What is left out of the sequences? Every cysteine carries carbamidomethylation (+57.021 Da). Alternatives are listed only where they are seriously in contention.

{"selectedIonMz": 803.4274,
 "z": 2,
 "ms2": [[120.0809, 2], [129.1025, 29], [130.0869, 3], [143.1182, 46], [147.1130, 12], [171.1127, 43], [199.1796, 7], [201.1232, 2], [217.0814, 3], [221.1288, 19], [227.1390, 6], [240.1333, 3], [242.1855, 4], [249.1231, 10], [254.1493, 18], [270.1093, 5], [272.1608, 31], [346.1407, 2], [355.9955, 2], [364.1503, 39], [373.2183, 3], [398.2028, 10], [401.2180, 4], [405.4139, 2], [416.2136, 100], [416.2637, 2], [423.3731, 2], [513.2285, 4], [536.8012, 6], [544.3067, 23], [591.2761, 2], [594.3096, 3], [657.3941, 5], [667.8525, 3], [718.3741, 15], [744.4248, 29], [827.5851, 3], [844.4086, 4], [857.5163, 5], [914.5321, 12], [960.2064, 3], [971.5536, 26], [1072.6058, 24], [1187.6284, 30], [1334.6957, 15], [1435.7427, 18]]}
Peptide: AVTFDTGGISLKPGDK
Confidence: 99%
Monoisotopic mass: 1604.8410 Da
Matched intensity: 93%
Source protein: Probable cytosol aminopeptidase (pepA, A0A060HHF3)
Position in protein: 262-277
Measured neutral mass: 1604.840 Da
Residues whose order the peaks leave open: A1-V2, P13-D15
Fragment assignments:
y1 147.11
y4 416.21
y5 544.31
y6 657.39
y7 744.42
y8 857.52
y9 914.53
y10 971.55
y11 1072.61
y11++ 536.80
y12 1187.63
y13 1334.70
y13++ 667.85
y14 1435.74
y14++ 718.37
b2 171.11
b3 272.16
y1-H2O 129.10
y1-NH3 130.09
y4-H2O 398.20
b3-H2O 254.15
b4-H2O 401.22
a2 143.12
internal-VT 201.12
internal-DT 217.08
internal-TF-CO 221.13
internal-LK 242.19
internal-TF 249.12
internal-PGD 270.11
internal-TFD-H2O 346.14
internal-TFD 364.15
imm(F) 120.08

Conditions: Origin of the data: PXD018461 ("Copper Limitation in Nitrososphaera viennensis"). The material is from Nitrososphaera viennensis EN76. Recorded for this sample: strain: EN76; material: cells; treatment: copper limitation (TETA chelator); time: 13 days; extract: TRIzol protein extract. Digestion enzyme: trypsin. Spectra from Q Exactive Plus. Fragment peaks have been charge-reduced to 1+ wherever their charge could be determined.